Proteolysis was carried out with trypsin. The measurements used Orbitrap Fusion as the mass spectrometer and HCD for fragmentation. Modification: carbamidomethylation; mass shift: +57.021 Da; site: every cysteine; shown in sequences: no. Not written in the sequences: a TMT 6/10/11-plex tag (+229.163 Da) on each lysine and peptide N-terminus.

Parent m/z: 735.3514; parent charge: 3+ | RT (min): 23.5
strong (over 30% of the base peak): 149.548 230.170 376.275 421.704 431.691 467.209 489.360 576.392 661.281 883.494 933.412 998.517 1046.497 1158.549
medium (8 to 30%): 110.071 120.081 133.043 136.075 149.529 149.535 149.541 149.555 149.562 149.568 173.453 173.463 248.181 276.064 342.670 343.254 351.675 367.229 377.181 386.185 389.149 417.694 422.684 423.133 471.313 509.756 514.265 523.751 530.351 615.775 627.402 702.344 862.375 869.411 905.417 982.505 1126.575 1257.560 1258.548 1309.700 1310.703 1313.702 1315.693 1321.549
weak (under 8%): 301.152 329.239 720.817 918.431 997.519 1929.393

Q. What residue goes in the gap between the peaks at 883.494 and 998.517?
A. Delta = 115.023; match: aspartate (D) (residue mass 115.027).

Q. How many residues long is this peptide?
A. It contains 14 residues.

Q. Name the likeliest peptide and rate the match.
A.
1) HM[Oxidation]STCALCDFCSLK (confidence 99%)

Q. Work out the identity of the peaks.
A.
- 576.392: y3
- 376.275: y1
- 230.170: intact tag
- 467.209: b6++
- 489.360: y2
- 933.412: b6
- 998.517: y6
- 661.281: b9++
- 431.691: b5++
- 883.494: y5
- 1158.549: y7
- 1046.497: b7
- 133.043: C(cam) immonium
- 523.751: b7++
- 276.064: int(CD)
- 869.411: b6-CH4SO
- 422.684: b5-H2O++
- 862.375: b5
- 702.344: b4
- 423.133: int(CDF)
- 120.081: F immonium
- 1321.549: b9
- 1257.560: b9-CH4SO
- 367.229: b1
- 351.675: b4++
- 342.670: b4-H2O++
- 389.149: int(LCD)
- 110.071: H immonium
- 514.265: b2
- 905.417: a6
- 301.152: b3++